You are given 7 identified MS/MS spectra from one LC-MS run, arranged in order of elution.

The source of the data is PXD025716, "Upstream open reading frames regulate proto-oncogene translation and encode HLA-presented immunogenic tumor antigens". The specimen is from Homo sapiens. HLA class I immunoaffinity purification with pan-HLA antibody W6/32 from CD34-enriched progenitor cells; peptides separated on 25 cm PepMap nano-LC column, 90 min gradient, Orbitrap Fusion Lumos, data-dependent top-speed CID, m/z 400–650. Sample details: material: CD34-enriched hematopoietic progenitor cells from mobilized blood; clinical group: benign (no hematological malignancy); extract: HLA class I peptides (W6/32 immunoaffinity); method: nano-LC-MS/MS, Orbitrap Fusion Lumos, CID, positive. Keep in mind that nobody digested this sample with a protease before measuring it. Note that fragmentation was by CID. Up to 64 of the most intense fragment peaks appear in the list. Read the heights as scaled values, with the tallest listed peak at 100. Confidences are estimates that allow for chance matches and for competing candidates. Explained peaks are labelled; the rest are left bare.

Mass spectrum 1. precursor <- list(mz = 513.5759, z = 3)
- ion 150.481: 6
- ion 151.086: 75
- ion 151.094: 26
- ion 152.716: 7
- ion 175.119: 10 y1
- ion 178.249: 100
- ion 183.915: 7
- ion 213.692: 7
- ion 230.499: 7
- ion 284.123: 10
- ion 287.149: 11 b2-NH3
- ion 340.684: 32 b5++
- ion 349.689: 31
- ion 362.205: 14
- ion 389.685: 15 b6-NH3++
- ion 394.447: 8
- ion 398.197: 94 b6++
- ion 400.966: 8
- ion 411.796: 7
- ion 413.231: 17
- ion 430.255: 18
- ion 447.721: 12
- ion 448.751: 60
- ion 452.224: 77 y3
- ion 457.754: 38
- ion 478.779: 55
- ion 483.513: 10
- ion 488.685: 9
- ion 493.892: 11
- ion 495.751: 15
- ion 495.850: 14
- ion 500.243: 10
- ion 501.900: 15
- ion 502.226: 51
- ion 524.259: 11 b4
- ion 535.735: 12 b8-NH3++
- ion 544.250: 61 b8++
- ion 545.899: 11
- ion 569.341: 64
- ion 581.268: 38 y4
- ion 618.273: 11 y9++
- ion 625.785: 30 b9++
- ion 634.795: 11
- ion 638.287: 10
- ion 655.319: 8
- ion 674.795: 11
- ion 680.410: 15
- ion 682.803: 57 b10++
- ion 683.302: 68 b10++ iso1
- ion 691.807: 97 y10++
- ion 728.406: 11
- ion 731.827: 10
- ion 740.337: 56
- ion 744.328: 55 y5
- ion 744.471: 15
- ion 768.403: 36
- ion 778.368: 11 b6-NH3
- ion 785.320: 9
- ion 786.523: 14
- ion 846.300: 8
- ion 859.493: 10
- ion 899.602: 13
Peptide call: RFYGRDYEYNR
Conf.: very high
Bond coverage: 9 of 10
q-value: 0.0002
Organism: Homo sapiens

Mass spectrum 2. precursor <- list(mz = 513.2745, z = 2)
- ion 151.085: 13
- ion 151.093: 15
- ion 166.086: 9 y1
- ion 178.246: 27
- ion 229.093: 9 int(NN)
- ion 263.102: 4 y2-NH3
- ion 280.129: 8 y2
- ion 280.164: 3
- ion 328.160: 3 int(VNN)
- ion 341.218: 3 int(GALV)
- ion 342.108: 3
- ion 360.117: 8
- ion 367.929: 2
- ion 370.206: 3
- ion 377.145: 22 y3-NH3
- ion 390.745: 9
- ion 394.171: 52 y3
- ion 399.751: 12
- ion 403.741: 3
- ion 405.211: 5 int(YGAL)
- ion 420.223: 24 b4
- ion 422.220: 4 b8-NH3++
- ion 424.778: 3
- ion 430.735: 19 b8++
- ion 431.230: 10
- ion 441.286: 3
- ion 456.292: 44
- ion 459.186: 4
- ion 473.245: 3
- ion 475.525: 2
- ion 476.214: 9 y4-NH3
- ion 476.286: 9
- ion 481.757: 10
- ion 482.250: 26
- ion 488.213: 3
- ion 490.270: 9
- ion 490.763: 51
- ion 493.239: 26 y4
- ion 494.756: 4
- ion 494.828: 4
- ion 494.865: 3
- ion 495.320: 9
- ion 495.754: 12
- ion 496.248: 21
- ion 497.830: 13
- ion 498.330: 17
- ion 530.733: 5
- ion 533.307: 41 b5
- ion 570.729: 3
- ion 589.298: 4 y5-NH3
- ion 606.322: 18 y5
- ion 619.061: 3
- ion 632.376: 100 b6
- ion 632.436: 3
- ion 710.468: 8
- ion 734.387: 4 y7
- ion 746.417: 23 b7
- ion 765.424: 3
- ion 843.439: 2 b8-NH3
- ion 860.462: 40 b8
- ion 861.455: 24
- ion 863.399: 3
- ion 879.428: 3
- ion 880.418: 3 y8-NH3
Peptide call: KYGALVNNF
Conf.: very high
Bond coverage: 6 of 8
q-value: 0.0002
Organism: Homo sapiens

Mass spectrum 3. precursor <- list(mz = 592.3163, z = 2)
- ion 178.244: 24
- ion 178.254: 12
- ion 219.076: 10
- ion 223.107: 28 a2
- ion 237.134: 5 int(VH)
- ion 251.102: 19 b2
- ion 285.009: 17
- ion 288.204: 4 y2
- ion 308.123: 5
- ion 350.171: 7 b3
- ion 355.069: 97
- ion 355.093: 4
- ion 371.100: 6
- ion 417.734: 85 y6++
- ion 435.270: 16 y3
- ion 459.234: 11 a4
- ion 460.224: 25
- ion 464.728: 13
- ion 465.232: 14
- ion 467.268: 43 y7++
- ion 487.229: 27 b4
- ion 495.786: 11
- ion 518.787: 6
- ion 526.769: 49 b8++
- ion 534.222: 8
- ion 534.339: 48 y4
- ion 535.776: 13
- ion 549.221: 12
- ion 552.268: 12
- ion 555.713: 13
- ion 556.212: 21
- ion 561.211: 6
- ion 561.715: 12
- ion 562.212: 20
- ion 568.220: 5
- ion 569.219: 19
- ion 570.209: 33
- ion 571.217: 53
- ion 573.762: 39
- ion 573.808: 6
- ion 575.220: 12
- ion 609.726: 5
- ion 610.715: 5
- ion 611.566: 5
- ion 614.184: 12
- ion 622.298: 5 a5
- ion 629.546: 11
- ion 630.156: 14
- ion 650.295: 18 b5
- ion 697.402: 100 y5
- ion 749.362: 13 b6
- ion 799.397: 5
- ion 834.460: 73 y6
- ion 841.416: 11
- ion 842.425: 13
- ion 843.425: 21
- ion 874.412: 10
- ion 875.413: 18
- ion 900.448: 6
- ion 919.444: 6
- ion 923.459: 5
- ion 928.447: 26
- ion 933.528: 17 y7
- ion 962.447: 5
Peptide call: SYVHYVFRL
Conf.: very high
Bond coverage: 7 of 8
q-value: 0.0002
Organism: Homo sapiens

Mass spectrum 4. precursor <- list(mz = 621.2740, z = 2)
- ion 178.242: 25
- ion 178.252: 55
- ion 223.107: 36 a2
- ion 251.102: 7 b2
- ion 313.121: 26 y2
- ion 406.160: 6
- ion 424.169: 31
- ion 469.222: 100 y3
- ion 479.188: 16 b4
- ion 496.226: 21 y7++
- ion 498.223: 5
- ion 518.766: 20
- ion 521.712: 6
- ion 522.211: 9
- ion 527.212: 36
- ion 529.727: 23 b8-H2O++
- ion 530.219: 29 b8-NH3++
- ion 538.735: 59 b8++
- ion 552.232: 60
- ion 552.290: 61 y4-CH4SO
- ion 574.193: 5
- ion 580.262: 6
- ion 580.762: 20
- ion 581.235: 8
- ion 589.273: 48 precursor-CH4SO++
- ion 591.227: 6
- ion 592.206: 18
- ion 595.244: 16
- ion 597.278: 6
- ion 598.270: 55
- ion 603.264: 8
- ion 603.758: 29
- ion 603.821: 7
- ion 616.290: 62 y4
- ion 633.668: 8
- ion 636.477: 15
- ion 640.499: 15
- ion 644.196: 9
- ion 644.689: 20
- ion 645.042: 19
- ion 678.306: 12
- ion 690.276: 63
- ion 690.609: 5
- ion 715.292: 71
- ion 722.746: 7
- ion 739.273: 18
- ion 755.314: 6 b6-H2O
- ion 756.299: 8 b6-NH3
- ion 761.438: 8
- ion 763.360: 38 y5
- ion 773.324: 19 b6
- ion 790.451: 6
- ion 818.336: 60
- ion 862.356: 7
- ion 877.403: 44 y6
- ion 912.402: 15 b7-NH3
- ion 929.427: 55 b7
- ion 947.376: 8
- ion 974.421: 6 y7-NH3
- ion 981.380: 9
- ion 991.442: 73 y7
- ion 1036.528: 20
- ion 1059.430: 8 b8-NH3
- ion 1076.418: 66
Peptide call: SYNNFFRM(ox)F
Conf.: very high
Bond coverage: 7 of 8
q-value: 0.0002

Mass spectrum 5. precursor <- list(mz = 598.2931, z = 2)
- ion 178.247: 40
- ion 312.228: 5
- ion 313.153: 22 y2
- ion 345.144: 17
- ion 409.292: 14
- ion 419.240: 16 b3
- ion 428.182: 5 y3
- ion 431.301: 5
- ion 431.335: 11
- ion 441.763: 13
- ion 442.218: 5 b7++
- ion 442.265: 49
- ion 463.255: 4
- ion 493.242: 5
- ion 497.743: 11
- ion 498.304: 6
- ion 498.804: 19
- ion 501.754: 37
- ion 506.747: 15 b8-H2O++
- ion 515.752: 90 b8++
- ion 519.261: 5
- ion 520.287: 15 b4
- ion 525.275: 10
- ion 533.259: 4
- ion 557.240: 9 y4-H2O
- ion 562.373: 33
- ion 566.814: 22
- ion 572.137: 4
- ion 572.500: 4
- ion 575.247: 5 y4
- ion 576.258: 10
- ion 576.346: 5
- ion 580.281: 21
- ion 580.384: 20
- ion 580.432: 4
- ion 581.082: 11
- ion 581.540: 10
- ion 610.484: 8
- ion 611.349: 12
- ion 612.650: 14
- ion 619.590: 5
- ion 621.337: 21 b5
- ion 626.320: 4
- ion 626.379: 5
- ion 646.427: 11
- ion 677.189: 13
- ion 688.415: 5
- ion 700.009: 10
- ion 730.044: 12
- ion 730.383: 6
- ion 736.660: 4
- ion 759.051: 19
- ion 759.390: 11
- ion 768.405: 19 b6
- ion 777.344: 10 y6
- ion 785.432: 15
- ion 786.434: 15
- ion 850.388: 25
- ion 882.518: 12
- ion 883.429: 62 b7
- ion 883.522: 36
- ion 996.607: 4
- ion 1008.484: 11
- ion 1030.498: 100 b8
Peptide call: RYVTTFDFF
Conf.: very high
Bond coverage: 6 of 8
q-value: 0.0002
Organism: Homo sapiens

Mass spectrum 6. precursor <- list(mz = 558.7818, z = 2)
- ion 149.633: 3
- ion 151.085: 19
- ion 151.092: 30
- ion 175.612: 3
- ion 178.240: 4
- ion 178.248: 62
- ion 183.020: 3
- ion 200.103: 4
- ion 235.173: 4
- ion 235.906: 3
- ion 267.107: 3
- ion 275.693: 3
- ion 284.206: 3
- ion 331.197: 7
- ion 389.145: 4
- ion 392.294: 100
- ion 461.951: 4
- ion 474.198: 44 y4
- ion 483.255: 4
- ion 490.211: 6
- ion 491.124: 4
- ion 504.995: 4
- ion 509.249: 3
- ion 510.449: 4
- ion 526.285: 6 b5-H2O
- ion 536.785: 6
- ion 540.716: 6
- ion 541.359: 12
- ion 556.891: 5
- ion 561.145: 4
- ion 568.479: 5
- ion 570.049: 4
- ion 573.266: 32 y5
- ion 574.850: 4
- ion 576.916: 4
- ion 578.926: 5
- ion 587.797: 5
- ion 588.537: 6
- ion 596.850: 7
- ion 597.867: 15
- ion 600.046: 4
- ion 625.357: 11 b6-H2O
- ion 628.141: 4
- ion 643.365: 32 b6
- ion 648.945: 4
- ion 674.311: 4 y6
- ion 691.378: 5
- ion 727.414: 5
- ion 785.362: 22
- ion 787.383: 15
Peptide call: SELLTVPDGW
Conf.: high
Bond coverage: 3 of 9
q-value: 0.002
Organism: Homo sapiens

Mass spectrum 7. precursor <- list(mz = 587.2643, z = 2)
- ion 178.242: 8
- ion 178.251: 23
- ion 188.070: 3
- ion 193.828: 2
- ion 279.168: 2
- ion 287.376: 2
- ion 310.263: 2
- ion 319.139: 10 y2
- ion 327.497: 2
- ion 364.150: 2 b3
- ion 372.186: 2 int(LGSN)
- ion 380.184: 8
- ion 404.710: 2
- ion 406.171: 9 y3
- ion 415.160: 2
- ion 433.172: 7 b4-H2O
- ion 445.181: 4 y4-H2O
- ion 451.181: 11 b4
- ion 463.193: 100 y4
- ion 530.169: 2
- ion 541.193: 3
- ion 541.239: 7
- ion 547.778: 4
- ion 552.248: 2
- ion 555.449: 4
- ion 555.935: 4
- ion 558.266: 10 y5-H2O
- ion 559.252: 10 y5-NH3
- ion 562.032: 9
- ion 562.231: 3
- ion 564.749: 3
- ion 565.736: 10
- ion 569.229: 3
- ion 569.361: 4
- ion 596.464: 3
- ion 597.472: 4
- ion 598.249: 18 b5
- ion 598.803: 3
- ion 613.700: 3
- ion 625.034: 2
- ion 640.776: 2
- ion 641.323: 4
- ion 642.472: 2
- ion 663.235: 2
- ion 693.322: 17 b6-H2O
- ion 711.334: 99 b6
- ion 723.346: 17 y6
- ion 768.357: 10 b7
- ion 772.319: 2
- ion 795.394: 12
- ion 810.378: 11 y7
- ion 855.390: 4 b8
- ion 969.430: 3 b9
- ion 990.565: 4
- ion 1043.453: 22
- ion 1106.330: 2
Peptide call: SEFSFLGSNW
Conf.: very high
Bond coverage: 7 of 9
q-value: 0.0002
Organism: Homo sapiens